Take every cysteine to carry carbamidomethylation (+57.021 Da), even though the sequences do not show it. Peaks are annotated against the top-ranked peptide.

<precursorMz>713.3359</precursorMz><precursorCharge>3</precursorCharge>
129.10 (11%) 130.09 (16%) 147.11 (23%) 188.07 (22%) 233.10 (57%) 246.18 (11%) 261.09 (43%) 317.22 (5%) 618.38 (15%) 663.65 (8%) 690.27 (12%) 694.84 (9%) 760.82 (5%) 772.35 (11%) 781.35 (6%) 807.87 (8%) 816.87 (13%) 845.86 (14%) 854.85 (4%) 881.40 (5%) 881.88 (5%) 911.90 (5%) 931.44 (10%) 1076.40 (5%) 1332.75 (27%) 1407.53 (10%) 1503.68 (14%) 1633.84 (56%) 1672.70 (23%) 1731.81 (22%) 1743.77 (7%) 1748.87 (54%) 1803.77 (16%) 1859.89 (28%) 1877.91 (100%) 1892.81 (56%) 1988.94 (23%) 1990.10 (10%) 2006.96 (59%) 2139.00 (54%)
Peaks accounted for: 147.11 [y(1) +K], 246.18 [y(2) +V], 317.22 [y(3) +A], 618.38 [y(6) +TSL], 1332.75 [y(12)], 1633.84 [y(15) +GED], 1748.87 [y(16) +D], 1877.91 [y(17) +E], 2006.96 [y(18) +E], 261.09 [b(2) +ME], 1076.40 [b(9)], 1407.53 [b(12) +HGH], 760.82 [b(13)^2+ +I], 854.85 [b(15)^2+ +TS], 1892.81 [b(17) +LA], 129.10 [y(1)-18], 130.09 [y(1)-17], 1859.89 [y(17)-18], 1988.94 [y(18)-18], 1803.77 [b(16)-18], 233.10 [a(2)]
Best match: MEEDGEDNRHGHITSLAVK (0.99)
Elemental formula: C87H140N28O33S
Theoretical neutral mass: 2136.9858 Da
Error: +0.0 ppm
Bond coverage: 12 of 18
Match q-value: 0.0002
Measured neutral mass: 2136.986 Da
Residues the ladder does not order: G5-D7, N8-R9, H10-H12, T14-S15

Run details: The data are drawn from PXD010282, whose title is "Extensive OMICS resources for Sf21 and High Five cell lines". Species in the dataset: Spodoptera frugiperda and Trichoplusia ni. Sample conditions: strain: High Five; material: cells; extract: tryptic peptides, high pH reversed-phase prefractionated; method: MaxQuant Andromeda peak list, HCD FTMS. Proteolytic enzyme: trypsin. Note that fragments of known charge are reported as if singly charged.